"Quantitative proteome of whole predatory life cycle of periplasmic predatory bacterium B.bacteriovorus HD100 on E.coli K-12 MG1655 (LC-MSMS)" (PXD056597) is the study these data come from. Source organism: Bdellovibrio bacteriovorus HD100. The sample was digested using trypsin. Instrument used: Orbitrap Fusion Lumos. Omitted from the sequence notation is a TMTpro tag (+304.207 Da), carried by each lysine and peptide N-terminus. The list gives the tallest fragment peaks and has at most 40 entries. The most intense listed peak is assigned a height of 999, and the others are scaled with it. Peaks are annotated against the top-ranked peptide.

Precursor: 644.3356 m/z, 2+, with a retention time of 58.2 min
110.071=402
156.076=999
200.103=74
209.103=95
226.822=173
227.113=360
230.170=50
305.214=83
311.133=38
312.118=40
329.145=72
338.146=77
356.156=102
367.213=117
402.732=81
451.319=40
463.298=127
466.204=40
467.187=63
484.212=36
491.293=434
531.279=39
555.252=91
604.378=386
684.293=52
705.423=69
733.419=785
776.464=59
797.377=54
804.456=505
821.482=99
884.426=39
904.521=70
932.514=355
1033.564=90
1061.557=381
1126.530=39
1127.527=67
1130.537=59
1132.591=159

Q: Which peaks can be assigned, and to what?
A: 156.076 [y(1)], 733.419 [b(3)], 804.456 [b(4)], 491.293 [b(1)], 110.071 [Imm-H], 604.378 [b(2)], 1061.557 [b(6)], 227.113 [y(2)], 932.514 [b(5)], 1132.591 [b(7)], 463.298 [a(1)], 356.156 [y(3)], 209.103 [y(2)-H2O], 555.252 [y(5)], 1033.564 [a(6)], 305.214 [tag ion], 338.146 [y(3)-H2O], 200.103 [int(AQ)], 329.145 [int(EAQ)], 904.521 [a(5)], 705.423 [a(3)], 467.187 [y(4)-NH3], 776.464 [a(4)], 797.377 [y(7)], 684.293 [y(6)], 466.204 [y(4)-H2O], 311.133 [int(EAQ-H2O)], 484.212 [y(4)]

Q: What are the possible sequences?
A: WLEAQEAH
Certainty: confident, 99%

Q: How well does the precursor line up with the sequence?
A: Taking 644.3363 as the calculated m/z, the error equals -1.0 ppm.

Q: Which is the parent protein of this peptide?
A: Thioredoxin reductase (trxB, Q6MQT7), residues 307 to 314.

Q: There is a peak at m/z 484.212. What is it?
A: The peak at m/z 484.212 belongs to y(4), i.e. the last 4 residues (QEAH), charge 1+.